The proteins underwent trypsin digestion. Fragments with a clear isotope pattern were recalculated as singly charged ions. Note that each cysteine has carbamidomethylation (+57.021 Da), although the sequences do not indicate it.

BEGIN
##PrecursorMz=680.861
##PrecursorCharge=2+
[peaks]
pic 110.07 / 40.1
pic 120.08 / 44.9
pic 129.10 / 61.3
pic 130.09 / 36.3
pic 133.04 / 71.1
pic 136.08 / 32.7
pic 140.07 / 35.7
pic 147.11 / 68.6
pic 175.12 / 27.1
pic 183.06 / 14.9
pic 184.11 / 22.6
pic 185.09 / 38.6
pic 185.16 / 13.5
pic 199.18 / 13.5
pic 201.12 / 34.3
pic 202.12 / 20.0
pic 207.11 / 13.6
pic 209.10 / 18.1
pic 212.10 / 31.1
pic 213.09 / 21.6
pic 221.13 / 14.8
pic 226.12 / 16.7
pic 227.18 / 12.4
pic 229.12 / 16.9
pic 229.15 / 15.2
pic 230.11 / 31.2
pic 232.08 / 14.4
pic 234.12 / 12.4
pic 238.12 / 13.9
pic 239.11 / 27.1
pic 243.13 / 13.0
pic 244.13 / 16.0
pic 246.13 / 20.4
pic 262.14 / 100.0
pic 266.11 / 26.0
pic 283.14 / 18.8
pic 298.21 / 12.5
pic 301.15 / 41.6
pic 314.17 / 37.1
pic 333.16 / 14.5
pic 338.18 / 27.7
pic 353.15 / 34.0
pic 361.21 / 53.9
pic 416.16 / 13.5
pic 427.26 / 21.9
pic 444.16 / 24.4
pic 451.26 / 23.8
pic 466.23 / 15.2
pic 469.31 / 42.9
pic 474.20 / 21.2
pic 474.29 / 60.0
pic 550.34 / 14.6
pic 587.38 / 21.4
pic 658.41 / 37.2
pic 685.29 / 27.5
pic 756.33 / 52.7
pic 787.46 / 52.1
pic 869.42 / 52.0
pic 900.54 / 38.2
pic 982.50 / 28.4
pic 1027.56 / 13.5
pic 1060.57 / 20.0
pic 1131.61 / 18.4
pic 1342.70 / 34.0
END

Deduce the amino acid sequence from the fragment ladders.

Precursor m/z = 680.861, charge = 2+, neutral mass = 1359.707 Da.

y series (read from the C-terminus; start 19.018, water plus a proton):
y1 147.11: +128.09 = K
y2 262.14: +115.03 = D
y3 361.21: +99.07 = V
y4 474.29: +113.08 = L/I
y5 587.38: +113.09 = L/I
y6 658.41: +71.03 = A
y7 787.46: +129.05 = E
y8 900.54: +113.08 = L/I
y9 1060.57: +160.03 = C(+57.02)
y10 1131.61: +71.04 = A
Step from the last y ion to MH+: 229.10 = a mass that would fit Q + T

b ladder, starting at 1.007 for a proton, read from the N-terminus:
b2 230.11: +229.10 = a mass that would fit Q + T
b3 301.15: +71.04 = A

Sequence with mass gaps: <229.10>ACLEALLVDK. Leu and Ile weigh the same, so both are written L.

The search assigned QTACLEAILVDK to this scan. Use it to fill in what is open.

229.10 Da is QT, whose residues add up to 229.106.
Whole peptide: calculated 1359.707 Da, measured 1359.707.

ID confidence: secure
Assignments:
mz,ion
129.10,y1-H2O
130.09,y1-NH3
133.04,C(cam) immonium
147.11,y1
199.18,int IL-CO
202.12,a2
212.10,b2-H2O
213.09,b2-NH3
227.18,int IL
230.11,b2
232.08,int AC
243.13,int LE
244.13,y2-H2O
262.14,y2
283.14,b3-H2O
298.21,int AIL
301.15,b3
314.17,int LEA
361.21,y3
427.26,int LEAI
444.16,b4-NH3
474.20,int ACLE
474.29,y4
587.38,y5
658.41,y6
685.29,b6-H2O
756.33,b7-H2O
787.46,y7
869.42,b8-H2O
900.54,y8
982.50,b9-H2O
1060.57,y9
1131.61,y10